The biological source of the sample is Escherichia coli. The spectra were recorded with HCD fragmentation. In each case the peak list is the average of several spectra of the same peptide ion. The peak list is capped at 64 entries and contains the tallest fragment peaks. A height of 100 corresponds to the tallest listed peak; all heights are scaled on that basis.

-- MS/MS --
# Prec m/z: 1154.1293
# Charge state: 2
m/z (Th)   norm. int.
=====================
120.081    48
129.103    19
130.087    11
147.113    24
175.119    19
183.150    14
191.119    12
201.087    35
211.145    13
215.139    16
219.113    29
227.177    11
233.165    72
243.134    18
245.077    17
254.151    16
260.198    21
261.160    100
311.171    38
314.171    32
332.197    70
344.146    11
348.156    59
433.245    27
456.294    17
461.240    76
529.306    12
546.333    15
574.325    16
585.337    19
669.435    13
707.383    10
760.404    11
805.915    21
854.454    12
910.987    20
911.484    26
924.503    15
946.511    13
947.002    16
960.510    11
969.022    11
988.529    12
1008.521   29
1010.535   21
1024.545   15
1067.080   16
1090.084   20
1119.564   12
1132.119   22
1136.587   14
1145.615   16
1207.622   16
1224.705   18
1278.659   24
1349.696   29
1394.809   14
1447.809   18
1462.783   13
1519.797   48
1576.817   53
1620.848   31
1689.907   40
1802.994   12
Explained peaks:
707.383 → y6
854.454 → y7 +F
911.484 → y8 +G
1008.521 → y9 +P
1136.587 → y10 +Q
1207.622 → y11 +A
1278.659 → y12 +A
1349.696 → y13 +A
1462.783 → y14 +L
1519.797 → y15 +G
760.404 → y15^2
1620.848 → y16 +T
988.529 → y19^2 +ELL
261.160 → b2 +IF
332.197 → b3 +A
461.240 → b4 +E
574.325 → b5 +L
1119.564 → y10-NH3
233.165 → a2
433.245 → a4
546.333 → a5
1145.615 → precursor-NH3^2
183.150 → int PL-CO
191.119 → int FA-CO
201.087 → int AE
211.145 → int PL
215.139 → int LT
219.113 → int FA
227.177 → int LL
243.134 → int EL
314.171 → int AEL
348.156 → int FAE
120.081 → imm. F
Top candidate: IFAELLTGLAAAQPGFPLAQLK + a potassium ion in place of a proton (+37.956 Da) (site open), probability 0.99
From protein: Bifunctional aspartokinase/homoserine dehydrogenase 1 (thrA, P00561)
Species: Escherichia coli